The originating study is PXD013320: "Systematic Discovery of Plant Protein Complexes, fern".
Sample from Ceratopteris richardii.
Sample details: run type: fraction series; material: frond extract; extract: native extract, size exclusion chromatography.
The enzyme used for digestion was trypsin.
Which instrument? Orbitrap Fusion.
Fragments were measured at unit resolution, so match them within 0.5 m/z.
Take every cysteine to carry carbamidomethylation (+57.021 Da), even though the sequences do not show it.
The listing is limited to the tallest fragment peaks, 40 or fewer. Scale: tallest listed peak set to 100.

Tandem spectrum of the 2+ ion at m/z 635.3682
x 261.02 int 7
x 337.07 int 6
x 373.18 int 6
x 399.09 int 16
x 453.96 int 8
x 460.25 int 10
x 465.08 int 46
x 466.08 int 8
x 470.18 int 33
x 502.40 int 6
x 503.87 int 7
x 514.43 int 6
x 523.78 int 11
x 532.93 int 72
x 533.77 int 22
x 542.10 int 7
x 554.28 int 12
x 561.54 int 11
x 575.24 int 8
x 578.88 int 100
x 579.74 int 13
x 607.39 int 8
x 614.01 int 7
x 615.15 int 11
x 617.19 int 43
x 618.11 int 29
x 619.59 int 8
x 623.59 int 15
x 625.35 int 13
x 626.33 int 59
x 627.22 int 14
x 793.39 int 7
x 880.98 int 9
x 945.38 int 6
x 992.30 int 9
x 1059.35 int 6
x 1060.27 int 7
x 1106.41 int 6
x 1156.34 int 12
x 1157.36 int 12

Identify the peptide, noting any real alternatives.
IPDSEILEIIK
ID confidence: almost certain, 99%
Also possible: none close

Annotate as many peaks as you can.
373.18: y(3)+, 502.40: y(4)+, 542.10: b(5)+, 578.88: y(10)++, 615.15: y(5)+, 626.33: prec-H2O++

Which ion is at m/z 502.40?
That's y(4)+ at m/z 502.40, in other words the last 4 residues (EIIK), charge 1+.

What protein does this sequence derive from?
S-adenosylmethionine synthase (KP509_11G098500, A0A8T2TVQ1), residues 361 to 371; the same sequence is also encoded elsewhere (other genes: 12).

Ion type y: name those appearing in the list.
y3, y4, y5 and y10.

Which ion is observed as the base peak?
m/z 578.88 represents y(10)++, namely the last 10 residues (PDSEILEIIK), charge 2+.